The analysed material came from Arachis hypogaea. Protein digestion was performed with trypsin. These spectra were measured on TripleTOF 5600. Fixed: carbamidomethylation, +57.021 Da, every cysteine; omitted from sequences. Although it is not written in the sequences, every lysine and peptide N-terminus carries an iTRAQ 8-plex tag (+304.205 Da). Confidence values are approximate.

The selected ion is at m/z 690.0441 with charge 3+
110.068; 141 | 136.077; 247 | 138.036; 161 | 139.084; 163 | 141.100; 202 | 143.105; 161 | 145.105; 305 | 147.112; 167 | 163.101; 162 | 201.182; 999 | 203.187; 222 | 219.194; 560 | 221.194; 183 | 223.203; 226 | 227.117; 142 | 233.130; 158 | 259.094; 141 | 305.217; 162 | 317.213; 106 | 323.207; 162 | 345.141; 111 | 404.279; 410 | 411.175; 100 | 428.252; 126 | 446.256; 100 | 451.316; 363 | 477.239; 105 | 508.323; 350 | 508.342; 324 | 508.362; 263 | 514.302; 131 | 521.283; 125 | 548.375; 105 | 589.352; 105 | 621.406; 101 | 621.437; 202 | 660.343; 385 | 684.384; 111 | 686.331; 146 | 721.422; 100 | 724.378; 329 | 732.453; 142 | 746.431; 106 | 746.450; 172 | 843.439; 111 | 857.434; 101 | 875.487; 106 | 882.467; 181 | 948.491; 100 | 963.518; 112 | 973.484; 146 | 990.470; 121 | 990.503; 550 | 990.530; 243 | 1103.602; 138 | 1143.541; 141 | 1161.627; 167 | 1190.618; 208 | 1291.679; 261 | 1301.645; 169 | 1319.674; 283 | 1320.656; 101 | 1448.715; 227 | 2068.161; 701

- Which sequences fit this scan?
  VARDEDLSEQIGK
Est. probability: 0.99

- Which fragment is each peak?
    345.141 internal-SEQ
  404.279 b1
  451.316 y1
  508.342 y2
  660.343 b9²⁺
  684.384 precursor-NH3³⁺
  724.378 b10²⁺
  732.453 y4-NH3
  746.450 b4
  875.487 b5
  973.484 b6-NH3
  990.503 b6
  1103.602 b7
  1190.618 b8
  1291.679 a9
  1301.645 b9-H2O
  1319.674 b9
  2068.161 precursor

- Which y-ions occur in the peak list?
  y1 and y2.

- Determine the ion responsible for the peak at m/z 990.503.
  The peak at m/z 990.503 comes from b6, that is, the first 6 residues (VARDED), charge 1+.

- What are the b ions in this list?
  b1, b4, b5, b6, b7, b8, b9 and b10.